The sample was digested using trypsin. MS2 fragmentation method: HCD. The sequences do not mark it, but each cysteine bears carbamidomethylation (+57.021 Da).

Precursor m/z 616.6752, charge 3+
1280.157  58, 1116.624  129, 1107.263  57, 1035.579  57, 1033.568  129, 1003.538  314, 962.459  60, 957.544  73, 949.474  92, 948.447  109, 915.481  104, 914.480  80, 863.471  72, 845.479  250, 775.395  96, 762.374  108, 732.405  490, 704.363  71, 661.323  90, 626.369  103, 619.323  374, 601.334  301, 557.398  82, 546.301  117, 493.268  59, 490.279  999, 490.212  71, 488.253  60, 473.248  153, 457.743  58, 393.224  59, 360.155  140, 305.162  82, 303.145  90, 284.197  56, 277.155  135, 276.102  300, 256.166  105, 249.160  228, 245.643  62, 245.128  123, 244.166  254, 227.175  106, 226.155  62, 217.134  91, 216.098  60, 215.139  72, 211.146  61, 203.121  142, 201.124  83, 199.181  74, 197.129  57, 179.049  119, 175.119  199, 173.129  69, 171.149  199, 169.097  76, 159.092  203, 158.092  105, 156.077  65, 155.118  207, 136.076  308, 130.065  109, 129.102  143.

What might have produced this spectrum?
KPFDLPFSALLEPAFR
How sure: very strong
Could also be: none in contention

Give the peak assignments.
158.092 y1-NH3 | 169.097 int PA | 175.119 y1 | 199.181 int LL-CO | 211.146 int LP | 217.134 int PF-CO | 226.155 b2 | 227.175 int LL | 245.128 int PF | 245.643 y4 2+ | 305.162 y2-NH3 | 360.155 int PFD | 393.224 y3 | 457.743 b8-H2O 2+ | 473.248 y4-NH3 | 488.253 b4 | 490.279 y4 | 493.268 b9-H2O 2+ | 601.334 b5 | 619.323 y5 | 732.405 y6 | 845.479 y7 | 914.480 b8-H2O | 1003.538 b9 | 1116.624 b10

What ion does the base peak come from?
The annotation at m/z 490.279 is y4, which stands for the last 4 residues (PAFR), charge 1+.

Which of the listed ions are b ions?
b2, b4, b5, b9 and b10.